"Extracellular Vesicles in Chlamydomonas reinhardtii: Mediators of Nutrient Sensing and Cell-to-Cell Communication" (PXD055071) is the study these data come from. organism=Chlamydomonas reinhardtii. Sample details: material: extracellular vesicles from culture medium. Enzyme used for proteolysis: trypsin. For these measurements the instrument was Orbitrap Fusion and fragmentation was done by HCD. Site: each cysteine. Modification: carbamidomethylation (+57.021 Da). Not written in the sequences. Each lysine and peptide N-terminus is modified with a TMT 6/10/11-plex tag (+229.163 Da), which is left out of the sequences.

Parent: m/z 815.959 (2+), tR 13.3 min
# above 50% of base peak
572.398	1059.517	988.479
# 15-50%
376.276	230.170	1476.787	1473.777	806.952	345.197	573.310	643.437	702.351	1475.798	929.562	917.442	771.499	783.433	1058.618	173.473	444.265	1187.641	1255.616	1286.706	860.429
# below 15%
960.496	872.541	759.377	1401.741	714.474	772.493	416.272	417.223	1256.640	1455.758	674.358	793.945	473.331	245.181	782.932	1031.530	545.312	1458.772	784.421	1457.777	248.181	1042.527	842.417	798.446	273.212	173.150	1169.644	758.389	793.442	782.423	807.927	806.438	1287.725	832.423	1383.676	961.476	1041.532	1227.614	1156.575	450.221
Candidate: DVEEGTGAAPVK (almost certain, 99%)
Backbone bonds with an ion: 11 of 11 | Species: Chlamydomonas reinhardtii
Peak assignments: cleaved tag 230.17 | b1 345.20 | y1 376.28 | a2 416.27 | b2 444.27 | a3 545.31 | y3 572.40 | b3 573.31 | y4 643.44 | a4 674.36 | b4 702.35 | y5 714.47 | b5 759.38 | y6 771.50 | precursor-H2O++ 806.95 | a6 832.42 | b6-H2O 842.42 | b6 860.43 | y7 872.54 | b7 917.44 | y8 929.56 | b8 988.48 | y9 1058.62 | b9 1059.52 | b10 1156.58 | y10-H2O 1169.64 | y10 1187.64 | y11 1286.71